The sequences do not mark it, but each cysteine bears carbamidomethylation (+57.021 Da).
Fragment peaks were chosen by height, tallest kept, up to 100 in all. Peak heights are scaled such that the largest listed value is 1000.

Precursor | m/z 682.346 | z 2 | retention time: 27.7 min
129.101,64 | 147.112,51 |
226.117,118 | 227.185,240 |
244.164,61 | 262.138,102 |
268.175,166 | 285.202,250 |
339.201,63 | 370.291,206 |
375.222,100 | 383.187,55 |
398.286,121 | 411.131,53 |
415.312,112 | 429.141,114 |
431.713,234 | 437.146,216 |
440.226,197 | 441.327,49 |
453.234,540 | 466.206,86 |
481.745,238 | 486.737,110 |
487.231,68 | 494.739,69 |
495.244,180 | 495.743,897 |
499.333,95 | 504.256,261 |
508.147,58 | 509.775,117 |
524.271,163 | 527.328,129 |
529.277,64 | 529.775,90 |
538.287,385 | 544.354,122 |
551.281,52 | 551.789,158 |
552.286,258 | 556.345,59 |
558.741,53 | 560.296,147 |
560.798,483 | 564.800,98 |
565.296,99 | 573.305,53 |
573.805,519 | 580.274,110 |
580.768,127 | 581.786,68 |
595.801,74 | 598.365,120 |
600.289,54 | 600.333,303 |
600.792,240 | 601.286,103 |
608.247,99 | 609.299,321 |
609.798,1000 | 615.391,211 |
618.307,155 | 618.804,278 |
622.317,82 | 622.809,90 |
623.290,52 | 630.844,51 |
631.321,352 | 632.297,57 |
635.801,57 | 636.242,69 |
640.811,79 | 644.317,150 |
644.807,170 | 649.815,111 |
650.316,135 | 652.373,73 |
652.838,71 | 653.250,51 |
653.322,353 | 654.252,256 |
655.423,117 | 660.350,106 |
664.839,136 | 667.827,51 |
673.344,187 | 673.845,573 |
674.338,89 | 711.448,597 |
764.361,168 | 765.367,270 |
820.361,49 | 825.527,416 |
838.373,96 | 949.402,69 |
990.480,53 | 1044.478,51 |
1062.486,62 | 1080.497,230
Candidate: unidentified

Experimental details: Organism(s): Mus musculus. The sample: material: neutrophils; treatment: fMLP; bait GST-Rac1-G15A; extract: GST-Rac1-G15A pull-down, high-pH reversed-phase fractions. Cleaved with trypsin. Instrument: Orbitrap Fusion Lumos, HCD.